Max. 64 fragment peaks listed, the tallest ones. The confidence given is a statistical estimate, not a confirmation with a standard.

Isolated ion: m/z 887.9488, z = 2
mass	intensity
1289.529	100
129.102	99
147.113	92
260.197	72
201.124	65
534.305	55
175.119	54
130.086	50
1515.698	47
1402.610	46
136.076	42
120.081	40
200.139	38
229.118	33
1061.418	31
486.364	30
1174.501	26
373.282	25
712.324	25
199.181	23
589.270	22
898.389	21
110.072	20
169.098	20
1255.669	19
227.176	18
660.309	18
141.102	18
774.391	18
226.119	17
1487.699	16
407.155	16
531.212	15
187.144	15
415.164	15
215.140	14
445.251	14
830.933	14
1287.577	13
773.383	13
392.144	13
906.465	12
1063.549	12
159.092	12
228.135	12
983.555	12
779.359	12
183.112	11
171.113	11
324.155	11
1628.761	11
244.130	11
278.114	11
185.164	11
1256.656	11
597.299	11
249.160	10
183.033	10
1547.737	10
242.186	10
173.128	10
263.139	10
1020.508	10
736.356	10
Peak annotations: b11 = 1289.529, y1-18 = 129.102, y1 = 147.113, y2 = 260.197, a2 = 201.124, y1-17 = 130.086, b13 = 1515.698, b12 = 1402.610, imm(F) = 120.081, b2 = 229.118, y4 = 486.364, b10 = 1174.501, y3 = 373.282, b6 = 712.324, internal LL-28 = 199.181, b8 = 898.389, internal LL = 227.176, a13 = 1487.699, internal FED = 392.144, b5 = 597.299, y2-18 = 242.186
Candidate: DIPRDDGEFEDLLIK
Chance of being right: 99%
Bond coverage: 9 of 14; Precursor neutral mass: 1773.883 Da

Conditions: Digestion of the proteins employed trypsin. Instrument: Q Exactive.